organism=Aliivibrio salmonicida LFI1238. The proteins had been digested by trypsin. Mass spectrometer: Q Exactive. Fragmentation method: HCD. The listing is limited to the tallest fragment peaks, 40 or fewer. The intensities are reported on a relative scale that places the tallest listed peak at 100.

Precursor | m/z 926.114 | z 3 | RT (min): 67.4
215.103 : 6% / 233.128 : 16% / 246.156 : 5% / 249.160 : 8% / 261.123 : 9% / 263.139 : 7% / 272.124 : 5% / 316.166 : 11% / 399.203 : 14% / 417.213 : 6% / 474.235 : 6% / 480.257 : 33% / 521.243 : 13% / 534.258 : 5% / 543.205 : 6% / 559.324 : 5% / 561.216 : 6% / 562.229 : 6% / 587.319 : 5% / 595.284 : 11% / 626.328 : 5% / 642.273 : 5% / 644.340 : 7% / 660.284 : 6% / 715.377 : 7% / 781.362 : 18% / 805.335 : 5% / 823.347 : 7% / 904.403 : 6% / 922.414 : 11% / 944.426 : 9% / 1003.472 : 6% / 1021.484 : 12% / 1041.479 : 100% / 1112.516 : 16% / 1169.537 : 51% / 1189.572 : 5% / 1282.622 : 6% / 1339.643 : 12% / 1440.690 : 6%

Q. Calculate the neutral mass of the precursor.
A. A neutral mass of 2775.320 Da follows from (m/z − 1.00728) × 3.

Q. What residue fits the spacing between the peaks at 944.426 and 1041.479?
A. A gap of 97.053 fits proline (P), residue mass 97.053.

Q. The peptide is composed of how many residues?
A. 26 residues.

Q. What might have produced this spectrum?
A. VDSSN[Deamidated]GVYVVPAFTGLGAPYWDAYAR
Estimated confidence: highly likely

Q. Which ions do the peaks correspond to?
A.
- b2, 215.10
- int PY-CO, 233.13
- y2, 246.16
- int PY, 261.12
- int VY, 263.14
- int N[Deamidated]GV, 272.12
- int PAF, 316.17
- int PAFT, 417.21
- int PAFTG, 474.24
- y4, 480.26
- y8^2, 521.24
- b6-H2O, 543.21
- b6, 561.22
- int PYWD, 562.23
- int PAFTGL, 587.32
- y5, 595.28
- b7-H2O, 642.27
- b7, 660.28
- y6, 781.36
- b8-H2O, 805.34
- b8, 823.35
- b9-H2O, 904.40
- b9, 922.41
- y7, 944.43
- b10-H2O, 1003.47
- b10, 1021.48
- y8, 1041.48
- y9, 1112.52
- y10, 1169.54
- b12, 1189.57
- y11, 1282.62
- y12, 1339.64
- y13, 1440.69